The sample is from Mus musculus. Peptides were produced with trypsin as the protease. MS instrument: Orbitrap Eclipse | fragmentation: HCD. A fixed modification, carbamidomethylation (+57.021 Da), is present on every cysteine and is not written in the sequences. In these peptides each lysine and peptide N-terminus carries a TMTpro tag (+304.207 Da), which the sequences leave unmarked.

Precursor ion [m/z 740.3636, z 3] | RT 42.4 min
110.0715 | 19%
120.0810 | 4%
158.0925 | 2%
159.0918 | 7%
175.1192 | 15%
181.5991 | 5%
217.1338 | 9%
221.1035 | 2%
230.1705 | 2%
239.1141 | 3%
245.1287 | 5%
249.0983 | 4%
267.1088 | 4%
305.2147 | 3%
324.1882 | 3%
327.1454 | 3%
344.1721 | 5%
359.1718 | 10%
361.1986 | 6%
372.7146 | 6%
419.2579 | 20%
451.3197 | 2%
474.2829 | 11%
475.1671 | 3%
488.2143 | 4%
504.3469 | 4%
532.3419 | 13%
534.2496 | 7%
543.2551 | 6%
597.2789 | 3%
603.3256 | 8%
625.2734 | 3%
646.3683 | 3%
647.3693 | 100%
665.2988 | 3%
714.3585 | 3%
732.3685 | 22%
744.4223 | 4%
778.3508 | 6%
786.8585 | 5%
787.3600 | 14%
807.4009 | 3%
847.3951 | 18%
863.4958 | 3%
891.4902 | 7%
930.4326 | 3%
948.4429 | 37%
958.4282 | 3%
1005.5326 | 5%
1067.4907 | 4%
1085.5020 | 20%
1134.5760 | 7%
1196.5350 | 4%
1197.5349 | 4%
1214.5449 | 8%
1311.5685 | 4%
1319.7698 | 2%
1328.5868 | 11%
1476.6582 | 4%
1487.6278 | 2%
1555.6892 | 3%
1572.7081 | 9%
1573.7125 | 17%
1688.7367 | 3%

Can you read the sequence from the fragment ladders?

Precursor m/z 740.3636, charge 3+, neutral mass 2218.069 Da.

The y ladder begins at 19.018 (water plus a proton) and is read from the C-terminus:
y1 175.1192: +156.1014 = R
y2 361.1986: +186.0794 = W
y3 474.2829: +113.0843 = L/I
y4 603.3256: +129.0427 = E
y5 732.3685: +129.0429 = E
y6 847.3951: +115.0266 = D
y7 948.4429: +101.0478 = T
y8 1085.5020: +137.0591 = H
y9 1214.5449: +129.0429 = E
y10 1328.5868: +114.0419 = N
y12 1572.7081: +244.1213 = maybe F + P, or L/I + M; order not shown
Remainder from the last y ion to MH+: 646.37 = maybe R + W, after taking off the terminal +304.21; order not shown

The b-ion series, read from the N-terminus, with a start of 1.007 (one proton):
b1 419.2579: +418.2506 = N with the terminal +304.21
b2 532.3419: +113.0840 = L/I
b3 647.3693: +115.0274 = D
b4 744.4223: +97.0530 = P
b5 891.4902: +147.0679 = F
b6 1005.5326: +114.0424 = N
b7 1134.5760: +129.0434 = E

Assigned peptide NLDPFNEHTDEELWR, theoretical mass 2218.062 Da. The steps do not tell L from I, so the letters chosen there are not shown by the ladders.

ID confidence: confident
Fragment annotation:
175.1192,y1
361.1986,y2
474.2829,y3
603.3256,y4
732.3685,y5
847.3951,y6
948.4429,y7
1085.5020,y8
543.2551,y8 2+
1214.5449,y9
1328.5868,y10
1572.7081,y12
786.8585,y12 2+
419.2579,b1
532.3419,b2
647.3693,b3
744.4223,b4
891.4902,b5
1005.5326,b6
1134.5760,b7
158.0925,y1-NH3
344.1721,y2-NH3
714.3585,y5-H2O
930.4326,y7-H2O
1067.4907,y8-H2O
534.2496,y8-H2O 2+
1196.5350,y9-H2O
1311.5685,y10-NH3
1555.6892,y12-NH3
778.3508,y12-NH3 2+
504.3469,a2
863.4958,a5
217.1338,internal-PF-CO
221.1035,internal-HT-H2O
239.1141,internal-HT
245.1287,internal-PF
249.0983,internal-EH-H2O
267.1088,internal-EH
359.1718,internal-PFN
475.1671,internal-TDEE
488.2143,internal-PFNE
625.2734,internal-PFNEH
110.0715,imm H
120.0810,imm F
159.0918,imm W
305.2147,cleaved tag
1197.5349,y9-H2O M+1